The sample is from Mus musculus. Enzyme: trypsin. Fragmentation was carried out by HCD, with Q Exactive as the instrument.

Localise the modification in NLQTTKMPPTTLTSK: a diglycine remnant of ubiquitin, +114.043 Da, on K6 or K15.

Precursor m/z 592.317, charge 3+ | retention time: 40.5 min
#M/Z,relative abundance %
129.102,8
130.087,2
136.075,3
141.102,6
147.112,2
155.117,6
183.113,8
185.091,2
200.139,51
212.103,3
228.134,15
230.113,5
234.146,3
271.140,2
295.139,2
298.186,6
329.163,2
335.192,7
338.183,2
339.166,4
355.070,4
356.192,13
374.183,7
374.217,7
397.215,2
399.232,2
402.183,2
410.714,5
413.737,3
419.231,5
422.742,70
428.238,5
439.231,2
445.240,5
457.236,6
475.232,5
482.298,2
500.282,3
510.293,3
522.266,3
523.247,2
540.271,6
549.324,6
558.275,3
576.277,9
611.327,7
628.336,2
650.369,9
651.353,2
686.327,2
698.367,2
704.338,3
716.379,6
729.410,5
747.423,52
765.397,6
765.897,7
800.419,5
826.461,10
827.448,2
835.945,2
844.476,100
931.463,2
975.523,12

The ion evidence from y8^2+ at 422.742, y7 at 747.423 and y8 at 844.476 matches a modified K6 and not a modification on K15. The site is K6: NLQTTK[GG]MPPTTLTSK.

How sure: 0.99
Labelled peaks: 129.102: y1-18, 130.087: y1-17, 147.112: y1, 200.139: a2, 212.103: internal QT-18, 228.134: b2, 230.113: internal QT, 234.146: y2, 335.192: y3, 338.183: b3-18, 339.166: b3-17, 356.192: b3, 374.183: internal K[GG]M, 374.217: y7^2+, 413.737: y8-18^2+, 422.742: y8^2+, 439.231: b4-18, 445.240: internal TTK[GG], 457.236: b4, 475.232: internal TK[GG]M, 510.293: internal PPTTL, 540.271: b5-18, 549.324: y5, 576.277: internal TTK[GG]M, 650.369: y6, 729.410: y7-18, 747.423: y7, 765.397: y13-18^2+, 765.897: y13-17^2+, 800.419: b6, 826.461: y8-18, 827.448: y8-17, 844.476: y8, 931.463: b7, 975.523: y9